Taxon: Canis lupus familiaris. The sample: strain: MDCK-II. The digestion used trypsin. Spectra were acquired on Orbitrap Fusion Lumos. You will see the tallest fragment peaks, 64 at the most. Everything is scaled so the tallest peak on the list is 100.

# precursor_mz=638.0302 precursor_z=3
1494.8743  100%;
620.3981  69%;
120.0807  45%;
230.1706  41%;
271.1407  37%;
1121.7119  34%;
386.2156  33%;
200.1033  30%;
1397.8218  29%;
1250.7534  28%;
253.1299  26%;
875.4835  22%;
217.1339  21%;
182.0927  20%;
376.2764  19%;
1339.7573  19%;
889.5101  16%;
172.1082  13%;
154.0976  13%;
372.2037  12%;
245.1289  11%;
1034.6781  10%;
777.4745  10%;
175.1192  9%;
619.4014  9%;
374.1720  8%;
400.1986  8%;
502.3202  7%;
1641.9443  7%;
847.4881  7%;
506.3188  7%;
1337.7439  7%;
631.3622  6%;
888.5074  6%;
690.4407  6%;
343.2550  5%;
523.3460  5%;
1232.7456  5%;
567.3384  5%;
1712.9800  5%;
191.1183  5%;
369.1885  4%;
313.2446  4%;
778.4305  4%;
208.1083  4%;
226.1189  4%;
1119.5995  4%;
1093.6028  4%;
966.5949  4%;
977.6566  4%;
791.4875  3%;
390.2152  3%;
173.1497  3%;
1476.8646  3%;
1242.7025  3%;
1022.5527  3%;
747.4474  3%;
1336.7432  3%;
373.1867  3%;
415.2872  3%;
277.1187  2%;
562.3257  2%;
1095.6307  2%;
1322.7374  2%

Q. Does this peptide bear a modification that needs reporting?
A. Yes, the peptide is modified: a TMT 6/10/11-plex tag on K10 and a TMT 6/10/11-plex tag on K13.

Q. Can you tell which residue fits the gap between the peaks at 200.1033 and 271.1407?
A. Spacing 71.0374 -> alanine (A), residue mass 71.0371.

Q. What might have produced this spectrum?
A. QAAFPFESGK[TMT6plex]PFK[TMT6plex]
Posterior probability: 99%
Other possibilities: n/a

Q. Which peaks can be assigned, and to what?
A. 376.2764 y1 +K[TMT6plex]; 523.3460 y2 +F; 620.3981 y3 +P; 977.6566 y4 +K[TMT6plex]; 1034.6781 y5 +G; 1121.7119 y6 +S; 1250.7534 y7 +E; 1397.8218 y8 +F; 1494.8743 y9 +P; 1641.9443 y10 +F; 1712.9800 y11 +A; 200.1033 b2 +QA; 271.1407 b3 +A; 506.3188 y2-NH3; 1232.7456 y7-H2O; 1476.8646 y9-H2O; 182.0927 b2-H2O; 253.1299 b3-H2O; 400.1986 b4-H2O; 172.1082 a2; 217.1339 internal FP-CO; 245.1289 internal FP; 277.1187 internal FE; 374.1720 internal PFE; 415.2872 internal GK[TMT6plex]; 502.3202 internal SGK[TMT6plex]; 631.3622 internal ESGK[TMT6plex]; 875.4835 internal PFESGK[TMT6plex]; 120.0807 immonium F; 230.1706 whole tag

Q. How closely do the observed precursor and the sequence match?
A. The computed m/z is 638.0293; the error is therefore +1.4 ppm.

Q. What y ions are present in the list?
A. y1, y2, y3, y4, y5, y6, y7, y8, y9, y10 and y11.

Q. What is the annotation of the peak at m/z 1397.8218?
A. What appears at m/z 1397.8218 is y8, namely the last 8 residues (FESGKPFK), charge 1+.